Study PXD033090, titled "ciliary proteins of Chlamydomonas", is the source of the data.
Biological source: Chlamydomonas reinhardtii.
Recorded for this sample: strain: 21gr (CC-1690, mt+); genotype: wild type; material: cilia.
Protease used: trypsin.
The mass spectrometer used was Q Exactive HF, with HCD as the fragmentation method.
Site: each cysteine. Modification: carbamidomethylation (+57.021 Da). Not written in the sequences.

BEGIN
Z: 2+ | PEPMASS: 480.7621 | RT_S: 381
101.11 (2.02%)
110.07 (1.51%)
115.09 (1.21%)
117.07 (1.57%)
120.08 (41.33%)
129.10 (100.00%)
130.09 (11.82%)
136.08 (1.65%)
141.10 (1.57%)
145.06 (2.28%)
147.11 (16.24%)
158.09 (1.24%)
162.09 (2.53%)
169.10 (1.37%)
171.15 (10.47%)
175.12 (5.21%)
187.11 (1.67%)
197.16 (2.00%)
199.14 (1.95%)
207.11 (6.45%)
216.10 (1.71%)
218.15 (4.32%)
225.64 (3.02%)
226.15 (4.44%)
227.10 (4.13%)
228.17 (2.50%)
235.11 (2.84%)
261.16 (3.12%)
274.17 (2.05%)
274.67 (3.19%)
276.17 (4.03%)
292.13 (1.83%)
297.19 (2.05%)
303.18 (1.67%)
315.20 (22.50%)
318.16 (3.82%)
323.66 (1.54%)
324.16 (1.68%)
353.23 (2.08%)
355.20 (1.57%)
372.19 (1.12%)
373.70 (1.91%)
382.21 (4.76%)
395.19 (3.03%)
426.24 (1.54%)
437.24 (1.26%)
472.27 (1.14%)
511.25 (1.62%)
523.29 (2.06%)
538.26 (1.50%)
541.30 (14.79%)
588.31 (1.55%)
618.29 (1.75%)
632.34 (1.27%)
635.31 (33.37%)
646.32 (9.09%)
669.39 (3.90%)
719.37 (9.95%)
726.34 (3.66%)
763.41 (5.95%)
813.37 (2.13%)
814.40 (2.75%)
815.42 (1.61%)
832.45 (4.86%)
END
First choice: SGFKPEPAK - 99%
Modifications: none
Formula: C44H69N11O13
Monoisotopic mass: 959.5076 Da
Explained intensity: 62%
Bonds covered: 7 of 8
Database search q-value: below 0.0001
Observed mass: 959.510 Da
Matched peaks: 101.11 -> imm K, 117.07 -> a2, 120.08 -> imm F, 129.10 -> y1-H2O, 130.09 -> y1-NH3, 145.06 -> b2, 147.11 -> y1, 218.15 -> y2, 292.13 -> b3, 297.19 -> y3-H2O, 315.20 -> y3, 323.66 -> b6++, 324.16 -> internal PEP, 355.20 -> internal KPE, 372.19 -> b7++, 395.19 -> internal PEPA, 426.24 -> y4-H2O, 437.24 -> y8++, 523.29 -> y5-H2O, 541.30 -> y5, 646.32 -> b6, 669.39 -> y6, 726.34 -> b7-NH3